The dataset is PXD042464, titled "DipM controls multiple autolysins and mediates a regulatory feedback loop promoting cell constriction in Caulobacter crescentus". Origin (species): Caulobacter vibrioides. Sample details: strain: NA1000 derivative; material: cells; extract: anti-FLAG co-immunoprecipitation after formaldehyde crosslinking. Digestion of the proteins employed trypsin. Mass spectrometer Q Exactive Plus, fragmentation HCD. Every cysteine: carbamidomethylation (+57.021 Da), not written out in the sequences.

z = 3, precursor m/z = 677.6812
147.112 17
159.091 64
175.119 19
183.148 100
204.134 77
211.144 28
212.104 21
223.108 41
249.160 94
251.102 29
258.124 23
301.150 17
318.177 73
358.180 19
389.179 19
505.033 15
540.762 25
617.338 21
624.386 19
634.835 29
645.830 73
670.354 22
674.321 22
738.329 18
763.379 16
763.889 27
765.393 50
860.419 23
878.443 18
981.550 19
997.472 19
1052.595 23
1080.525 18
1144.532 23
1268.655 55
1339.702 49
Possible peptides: {"IYGTAWASEADLEAHLKR": "90%"}
Mods: none
Chemical formula: C91H139N25O28
Error: -0.2 ppm
Share of listed intensity explained: 32%
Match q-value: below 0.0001
Organism: Caulobacter vibrioides
Measured neutral mass: 2030.022 Da
Residues the ladder does not order: I1-W6, S8-E9, D11-K17
Peak annotations:
175.119 → y1
981.550 → y8
1052.595 → y9
1268.655 → y11
634.835 → y11(2+)
1339.702 → y12
670.354 → y12(2+)
763.379 → b7
249.160 → a2
159.091 → imm. W